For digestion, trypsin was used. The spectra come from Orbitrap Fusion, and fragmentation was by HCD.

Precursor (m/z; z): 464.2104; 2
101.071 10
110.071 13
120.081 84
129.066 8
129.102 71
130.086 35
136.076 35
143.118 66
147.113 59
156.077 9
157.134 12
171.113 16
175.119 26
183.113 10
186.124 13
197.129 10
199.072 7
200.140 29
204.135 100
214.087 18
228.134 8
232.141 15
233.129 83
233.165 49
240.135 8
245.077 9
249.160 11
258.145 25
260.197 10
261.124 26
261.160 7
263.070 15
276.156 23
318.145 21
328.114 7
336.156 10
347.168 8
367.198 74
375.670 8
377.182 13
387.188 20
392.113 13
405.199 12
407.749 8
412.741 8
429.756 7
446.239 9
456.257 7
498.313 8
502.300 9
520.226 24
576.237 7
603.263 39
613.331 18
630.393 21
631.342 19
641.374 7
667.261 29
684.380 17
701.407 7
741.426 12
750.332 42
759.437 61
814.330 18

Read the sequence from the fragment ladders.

The neutral mass is 926.406 Da for the 2+ precursor at m/z 464.2104.

y series (read from the C-terminus; start 19.018, water plus a proton):
y1 147.113: +128.095 = K
y2 276.156: +129.043 = E
y3 405.199: +129.043 = E
y4 520.226: +115.027 = D
y5 667.261: +147.035 = M(+15.99)
y6 814.330: +147.069 = F
Mass difference, last y ion to MH+: 113.08 = L/I

The peptide comes out as LFM(+15.99)DEEK, calculated mass 926.406 Da. Note that the steps do not separate L from I.

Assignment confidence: 99%
Identified fragments: F immonium = 120.081 | y1-18 = 129.102 | y1-17 = 130.086 | y1 = 147.113 | a2 = 233.165 | y2-18 = 258.145 | b2 = 261.160 | y2 = 276.156 | y3-18 = 387.188 | int. M(+15.99)DE = 392.113 | y3 = 405.199 | y4 = 520.226 | y5-64 = 603.263 | y5 = 667.261 | y6-64 = 750.332 | y6 = 814.330